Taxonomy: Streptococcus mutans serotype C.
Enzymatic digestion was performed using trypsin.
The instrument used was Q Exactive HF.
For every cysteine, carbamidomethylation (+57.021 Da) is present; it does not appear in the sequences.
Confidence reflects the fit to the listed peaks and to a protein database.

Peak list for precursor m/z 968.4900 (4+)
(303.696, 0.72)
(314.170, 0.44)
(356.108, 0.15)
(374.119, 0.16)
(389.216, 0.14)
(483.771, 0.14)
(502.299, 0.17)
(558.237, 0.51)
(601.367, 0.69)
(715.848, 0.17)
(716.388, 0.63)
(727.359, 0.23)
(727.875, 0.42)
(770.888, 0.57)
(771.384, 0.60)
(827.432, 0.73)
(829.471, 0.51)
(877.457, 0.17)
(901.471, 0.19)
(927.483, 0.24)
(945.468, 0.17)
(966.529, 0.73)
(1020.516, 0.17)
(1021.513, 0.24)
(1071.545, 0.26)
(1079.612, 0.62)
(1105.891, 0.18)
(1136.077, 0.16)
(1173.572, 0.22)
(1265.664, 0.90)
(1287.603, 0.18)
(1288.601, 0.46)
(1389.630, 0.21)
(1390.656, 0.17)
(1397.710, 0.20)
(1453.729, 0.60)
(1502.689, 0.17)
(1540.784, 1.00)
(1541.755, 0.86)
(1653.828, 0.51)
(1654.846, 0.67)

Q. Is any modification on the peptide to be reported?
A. None to report.

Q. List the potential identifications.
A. LAEEDPTFRVETNVETGETVISGMGELHLDVLVDR [90%]

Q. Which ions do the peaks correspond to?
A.
  1540.784 y14
  1265.664 y11
  966.529 y8
  827.432 y15(2+)
  601.367 y5
  716.388 y6
  1079.612 y9
  1453.729 y13
  771.384 y14(2+) M+1
  770.888 y14(2+)
  829.471 y7
  558.237 b5
  1653.828 y15
  314.170 b3
  927.483 y17(2+)
  727.359 y13(2+)
  1397.710 y26-18(2+)
  1287.603 b11
  502.299 y4
  1020.516 y19(2+)
  1502.689 b13
  374.119 int(EED)
  356.108 int(EED-18)
  389.216 y3
  483.771 y8(2+)

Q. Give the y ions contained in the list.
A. y3, y4, y5, y6, y7, y8, y9, y11, y13, y14, y15, y17 and y19.

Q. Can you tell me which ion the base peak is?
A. Peak at m/z 1540.784, assigned y14: the last 14 residues (SGMGELHLDVLVDR), charge 1+.

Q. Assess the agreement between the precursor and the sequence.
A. Theoretical m/z 968.4821; mass error +8.2 ppm.

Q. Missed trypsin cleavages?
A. The peptide has 1, after R9.